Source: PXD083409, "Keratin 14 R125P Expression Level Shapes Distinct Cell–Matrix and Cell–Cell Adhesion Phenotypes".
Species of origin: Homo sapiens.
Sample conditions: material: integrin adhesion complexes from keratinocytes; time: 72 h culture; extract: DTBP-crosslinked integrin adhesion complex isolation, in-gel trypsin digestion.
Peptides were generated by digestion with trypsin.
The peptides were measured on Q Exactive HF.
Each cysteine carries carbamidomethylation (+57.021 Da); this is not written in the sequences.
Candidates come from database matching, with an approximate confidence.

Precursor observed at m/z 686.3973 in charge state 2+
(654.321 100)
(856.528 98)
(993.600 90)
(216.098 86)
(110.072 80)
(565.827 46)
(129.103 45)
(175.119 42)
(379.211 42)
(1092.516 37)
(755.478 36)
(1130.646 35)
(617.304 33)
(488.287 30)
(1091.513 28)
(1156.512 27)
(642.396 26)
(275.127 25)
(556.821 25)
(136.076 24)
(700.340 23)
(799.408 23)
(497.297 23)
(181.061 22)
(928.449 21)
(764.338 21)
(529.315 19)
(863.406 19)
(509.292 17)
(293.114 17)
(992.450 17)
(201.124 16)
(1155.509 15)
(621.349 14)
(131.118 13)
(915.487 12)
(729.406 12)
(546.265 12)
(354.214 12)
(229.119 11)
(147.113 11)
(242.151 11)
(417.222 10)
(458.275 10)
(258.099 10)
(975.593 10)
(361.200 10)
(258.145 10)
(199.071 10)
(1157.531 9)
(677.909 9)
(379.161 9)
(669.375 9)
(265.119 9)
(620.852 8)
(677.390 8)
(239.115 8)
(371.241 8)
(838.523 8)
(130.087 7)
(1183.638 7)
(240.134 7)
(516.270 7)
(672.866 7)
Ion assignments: 175.119 -> y1 | 371.241 -> y3 | 458.275 -> y4 | 529.315 -> y5 | 642.396 -> y6 | 755.478 -> y7 | 856.528 -> y8 | 497.297 -> y9++ | 1130.646 -> y10 | 565.827 -> y10++ | 242.151 -> b2 | 379.211 -> b3 | 516.270 -> b4 | 354.214 -> y3-NH3 | 838.523 -> y8-H2O | 488.287 -> y9-H2O++ | 556.821 -> y10-H2O++ | 620.852 -> y11-H2O++ | 621.349 -> y11-NH3++ | 361.200 -> b3-H2O | 677.390 -> precursor-H2O++ | 239.115 -> internal-HT | 275.127 -> internal-HH | 110.072 -> imm H
Leading candidate: IQHHTLLASPVR [near certain, 99%]
Chemical formula: C61H102N20O16
Error: +1.3 ppm
Matched intensity: 42%
Backbone bonds with an ion: 9 of 11
From protein: Alpha-2-macroglobulin (A2M, Q7SIH1)
Observed mass: 1370.780 Da
Stretches of unproven order: I1-Q2, P10-V11